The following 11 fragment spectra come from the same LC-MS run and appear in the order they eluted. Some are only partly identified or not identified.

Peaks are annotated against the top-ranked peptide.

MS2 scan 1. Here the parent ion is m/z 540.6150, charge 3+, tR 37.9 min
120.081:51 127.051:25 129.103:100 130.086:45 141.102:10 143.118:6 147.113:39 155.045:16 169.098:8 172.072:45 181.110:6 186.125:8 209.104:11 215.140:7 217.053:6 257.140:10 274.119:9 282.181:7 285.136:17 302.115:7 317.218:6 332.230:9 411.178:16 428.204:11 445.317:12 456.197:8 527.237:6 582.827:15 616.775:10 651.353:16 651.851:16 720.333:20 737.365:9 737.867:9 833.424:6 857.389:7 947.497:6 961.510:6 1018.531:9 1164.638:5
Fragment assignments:
mz,ion
147.113,y1
332.230,y2
445.317,y3
1164.638,y9
582.827,y9²⁺
651.353,y10²⁺
172.072,b2
456.197,b4
527.237,b5
737.365,b12²⁺
129.103,y1-H2O
130.086,y1-NH3
155.045,b2-NH3
302.115,b3-NH3
428.204,a4
181.110,internal-HA-CO
209.104,internal-HA
257.140,internal-FH-CO
285.136,internal-FH
120.081,F immonium
651.851,y10²⁺+i
737.867,b12²⁺+i
Assignment: GNFHAVYRDDLK(+57.02)K
Probability correct: 75%

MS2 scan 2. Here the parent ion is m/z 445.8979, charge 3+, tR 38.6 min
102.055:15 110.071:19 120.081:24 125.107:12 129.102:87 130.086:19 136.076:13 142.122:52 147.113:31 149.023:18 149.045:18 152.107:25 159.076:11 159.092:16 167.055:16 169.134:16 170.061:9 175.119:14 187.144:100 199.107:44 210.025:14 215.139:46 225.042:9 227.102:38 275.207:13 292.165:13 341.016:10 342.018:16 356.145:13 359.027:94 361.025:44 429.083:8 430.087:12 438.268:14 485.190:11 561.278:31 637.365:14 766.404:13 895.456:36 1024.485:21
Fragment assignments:
mz,ion
147.113,y1
275.207,y2
438.268,y3
637.365,y5
766.404,y6
895.456,y7
1024.485,y8
561.278,y9²⁺
215.139,b2
129.102,y1-H2O
130.086,y1-NH3
187.144,a2
356.145,internal-PEE
485.190,internal-PEEE
102.055,E immonium
136.076,Y immonium
Assignment: LTPEEEAQYKK
Probability correct: 99%

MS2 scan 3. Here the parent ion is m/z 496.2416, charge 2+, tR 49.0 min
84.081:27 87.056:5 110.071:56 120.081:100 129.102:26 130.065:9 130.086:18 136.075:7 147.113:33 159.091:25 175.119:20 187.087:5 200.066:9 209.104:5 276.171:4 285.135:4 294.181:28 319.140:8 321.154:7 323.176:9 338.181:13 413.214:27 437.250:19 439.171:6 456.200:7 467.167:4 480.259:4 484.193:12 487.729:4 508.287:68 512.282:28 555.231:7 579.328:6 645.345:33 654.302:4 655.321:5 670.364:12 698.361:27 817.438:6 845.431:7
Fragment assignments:
mz,ion
175.119,y1
338.181,y2
437.250,y3
508.287,y4
645.345,y5
323.176,y5²⁺
200.066,b2
484.193,b4
555.231,b5
654.302,b6
321.154,y2-NH3
467.167,b4-NH3
319.140,a3
456.200,a4
487.729,precursor-NH3²⁺
209.104,internal-HA
285.135,internal-FH
87.056,N immonium
110.071,H immonium
120.081,F immonium
136.075,Y immonium
Assignment: (+27.99)-GNFHAVYR
Probability correct: 85%

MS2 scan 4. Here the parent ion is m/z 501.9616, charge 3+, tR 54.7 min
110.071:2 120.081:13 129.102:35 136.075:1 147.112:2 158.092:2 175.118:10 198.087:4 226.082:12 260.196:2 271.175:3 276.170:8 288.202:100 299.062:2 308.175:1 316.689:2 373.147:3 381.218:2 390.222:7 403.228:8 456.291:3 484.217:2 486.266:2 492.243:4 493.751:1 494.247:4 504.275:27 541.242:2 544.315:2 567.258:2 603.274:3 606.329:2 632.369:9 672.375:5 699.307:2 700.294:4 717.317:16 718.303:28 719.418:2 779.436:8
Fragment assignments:
mz,ion
175.118,y1
544.315,y4
672.375,y5
606.329,b5
719.418,b6
158.092,y1-NH3
110.071,H immonium
Assignment: VQHIQLLQK(+27.99)NVR
Probability correct: 40%

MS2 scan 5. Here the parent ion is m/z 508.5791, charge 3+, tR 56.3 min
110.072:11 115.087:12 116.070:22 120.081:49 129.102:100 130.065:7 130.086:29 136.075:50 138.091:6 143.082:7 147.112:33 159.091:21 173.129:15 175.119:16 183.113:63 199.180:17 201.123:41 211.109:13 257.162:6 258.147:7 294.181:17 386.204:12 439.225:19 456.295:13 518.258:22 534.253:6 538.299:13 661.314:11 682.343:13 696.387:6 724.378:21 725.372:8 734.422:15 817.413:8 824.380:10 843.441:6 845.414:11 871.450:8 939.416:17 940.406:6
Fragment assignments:
mz,ion
147.112,y1
138.091,y2²⁺
518.258,y4
661.314,y5
824.380,y6
939.416,y7
534.253,y8²⁺
129.102,y1-H2O
130.086,y1-NH3
257.162,y2-H2O
258.147,y2-NH3
386.204,y3-NH3
211.109,b2-H2O
439.225,b4-H2O
682.343,b6-H2O
845.414,b7-H2O
201.123,a2
136.075,Y immonium
Assignment: EVDLKDYE(+14.02)DQQK
Probability correct: 90%

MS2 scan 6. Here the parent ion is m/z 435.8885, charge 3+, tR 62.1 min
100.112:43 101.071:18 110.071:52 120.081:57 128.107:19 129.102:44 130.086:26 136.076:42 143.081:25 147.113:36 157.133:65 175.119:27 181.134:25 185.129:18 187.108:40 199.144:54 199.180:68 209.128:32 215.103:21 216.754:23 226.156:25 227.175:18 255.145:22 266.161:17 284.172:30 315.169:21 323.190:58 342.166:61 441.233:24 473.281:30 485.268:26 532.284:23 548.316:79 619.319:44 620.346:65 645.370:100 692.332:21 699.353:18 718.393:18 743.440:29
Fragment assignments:
mz,ion
147.113,y1
284.172,y2
532.284,y4
619.319,y5
718.393,y6
342.166,b3
441.233,b4
129.102,y1-H2O
130.086,y1-NH3
266.161,y2-H2O
209.128,b2-H2O
199.144,a2
110.071,H immonium
120.081,F immonium
Assignment: (+42.01)-ALDVM(+15.99)VSTFHK
Probability correct: 85%

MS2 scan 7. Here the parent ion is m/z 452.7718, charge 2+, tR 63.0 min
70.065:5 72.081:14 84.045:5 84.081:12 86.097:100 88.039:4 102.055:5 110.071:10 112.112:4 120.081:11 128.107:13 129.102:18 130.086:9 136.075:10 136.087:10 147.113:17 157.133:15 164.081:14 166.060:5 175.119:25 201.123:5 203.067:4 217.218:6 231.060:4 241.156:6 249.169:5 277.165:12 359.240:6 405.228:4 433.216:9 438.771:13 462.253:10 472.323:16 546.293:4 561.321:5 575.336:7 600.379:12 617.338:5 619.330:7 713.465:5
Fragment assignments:
mz,ion
175.119,y1
359.240,y3
472.323,y4
433.216,b3
546.293,b4
617.338,b5
102.055,a1
405.228,a3
86.097,L/I immonium
120.081,F immonium
Assignment: (+42.01)-SRFLALR
Probability correct: 70%

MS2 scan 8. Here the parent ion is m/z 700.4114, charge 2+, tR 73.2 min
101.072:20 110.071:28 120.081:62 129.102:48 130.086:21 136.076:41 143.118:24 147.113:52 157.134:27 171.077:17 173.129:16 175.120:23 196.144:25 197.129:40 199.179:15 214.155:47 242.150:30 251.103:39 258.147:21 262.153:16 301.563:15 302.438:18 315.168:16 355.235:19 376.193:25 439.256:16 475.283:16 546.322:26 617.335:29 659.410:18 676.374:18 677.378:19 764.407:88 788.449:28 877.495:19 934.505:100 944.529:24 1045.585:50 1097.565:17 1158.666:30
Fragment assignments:
mz,ion
147.113,y1
475.283,y4
546.322,y5
659.410,y6
788.449,y7
944.529,y8
1045.585,y9
1158.666,y10
242.150,b2
355.235,b3
129.102,y1-H2O
130.086,y1-NH3
439.256,b4-NH3
101.072,a1
214.155,a2
Assignment: QLLTK(+27.99)ELANTIK
Probability correct: 90%

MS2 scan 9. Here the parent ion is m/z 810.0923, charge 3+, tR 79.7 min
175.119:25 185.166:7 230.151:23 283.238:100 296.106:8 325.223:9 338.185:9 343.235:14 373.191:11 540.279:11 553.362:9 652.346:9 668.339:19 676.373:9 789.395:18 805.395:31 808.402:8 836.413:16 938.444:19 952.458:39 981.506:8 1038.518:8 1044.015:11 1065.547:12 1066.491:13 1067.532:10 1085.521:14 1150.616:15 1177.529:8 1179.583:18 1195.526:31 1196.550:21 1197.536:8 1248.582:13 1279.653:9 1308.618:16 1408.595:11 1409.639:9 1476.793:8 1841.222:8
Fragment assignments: no ion series assigned
Assignment: unassigned

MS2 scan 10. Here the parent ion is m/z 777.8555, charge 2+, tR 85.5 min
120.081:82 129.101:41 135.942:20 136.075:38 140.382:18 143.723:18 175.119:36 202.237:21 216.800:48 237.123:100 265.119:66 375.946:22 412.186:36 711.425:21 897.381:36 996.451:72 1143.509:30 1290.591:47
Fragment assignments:
mz,ion
175.119,y1
897.381,y6
996.451,y7
1143.509,y8
1290.591,y9
265.119,b2
412.186,b3
237.123,a2
120.081,F immonium
136.075,Y immonium
Assignment: TYFFVNDQFW(+31.99)R
Probability correct: 85%

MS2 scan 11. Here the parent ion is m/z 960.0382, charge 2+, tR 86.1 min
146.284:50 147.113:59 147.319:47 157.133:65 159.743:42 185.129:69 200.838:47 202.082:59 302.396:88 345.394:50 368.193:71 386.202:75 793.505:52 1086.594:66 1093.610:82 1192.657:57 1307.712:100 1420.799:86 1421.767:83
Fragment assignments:
mz,ion
147.113,y1
1093.610,y8
1192.657,y9
1307.712,y10
1420.799,y11
185.129,b2
386.202,b4
368.193,b4-H2O
157.133,a2
202.082,internal-NS
Assignment: ALNSIIDVYHK(+42.01)YSLIK
Probability correct: 25%

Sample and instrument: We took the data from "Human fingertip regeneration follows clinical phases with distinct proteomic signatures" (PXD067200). The sample was prepared from Homo sapiens. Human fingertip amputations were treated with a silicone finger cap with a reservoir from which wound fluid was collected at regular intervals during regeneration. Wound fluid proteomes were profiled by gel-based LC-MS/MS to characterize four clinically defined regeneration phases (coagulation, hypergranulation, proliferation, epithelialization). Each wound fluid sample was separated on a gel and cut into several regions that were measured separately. The enzyme used for digestion was trypsin. Instrument for these spectra: Q Exactive HF.